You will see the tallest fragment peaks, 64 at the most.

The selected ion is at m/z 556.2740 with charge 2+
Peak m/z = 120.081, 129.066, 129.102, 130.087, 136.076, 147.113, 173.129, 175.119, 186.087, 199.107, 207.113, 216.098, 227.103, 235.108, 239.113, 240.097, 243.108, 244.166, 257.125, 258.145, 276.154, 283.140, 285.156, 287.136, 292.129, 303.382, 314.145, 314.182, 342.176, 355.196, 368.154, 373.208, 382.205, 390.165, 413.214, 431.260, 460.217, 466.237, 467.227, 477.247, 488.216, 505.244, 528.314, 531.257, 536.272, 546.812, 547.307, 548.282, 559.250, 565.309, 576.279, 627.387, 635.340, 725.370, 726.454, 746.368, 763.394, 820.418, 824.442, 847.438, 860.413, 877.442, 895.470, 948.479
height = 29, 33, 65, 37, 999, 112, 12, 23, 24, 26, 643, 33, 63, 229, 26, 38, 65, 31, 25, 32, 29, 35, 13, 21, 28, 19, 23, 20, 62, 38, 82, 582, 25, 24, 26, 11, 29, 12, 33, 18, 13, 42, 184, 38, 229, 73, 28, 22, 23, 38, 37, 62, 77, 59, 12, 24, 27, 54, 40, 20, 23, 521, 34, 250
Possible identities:
* YAGGQVYPEK (0.99)
Modified residues: none; Formula: C51H74N12O16; Intensity explained: 79%; Backbone bonds with an ion: 9 of 9; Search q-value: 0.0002; From protein: thioredoxin-dependent peroxiredoxin (Prdx4, A0A2B4RU67)
Interpreted peaks:
y1	147.113
y2	276.154
y3	373.208
y4	536.272
y5	635.340
y6	763.394
y6^2	382.205
y7	820.418
y8	877.442
y9	948.479
b2	235.108
b3	292.129
b6	576.279
y1-18	129.102
y1-17	130.087
y2-18	258.145
y3-18	355.196
y6-17	746.368
y8-17	860.413
b6-17	559.250
a2	207.113
a6	548.282
internal AG	129.066
internal GQ	186.087
internal PE-28	199.107
internal PE	227.103
internal GGQ	243.108
internal GQV	285.156
internal AGGQ	314.145
internal GGQV	342.176
internal YPE	390.165
imm. Y	136.076
Apparently also in the isolation window: QQQVVPGQVK (2+), giving b2 257.125, y4 431.260, y5 528.314, y6 627.387, y7 726.454

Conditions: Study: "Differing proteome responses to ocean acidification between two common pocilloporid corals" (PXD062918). The sample was sourced from Stylophora pistillata. Protease: trypsin. For these spectra the fragmentation method was HCD.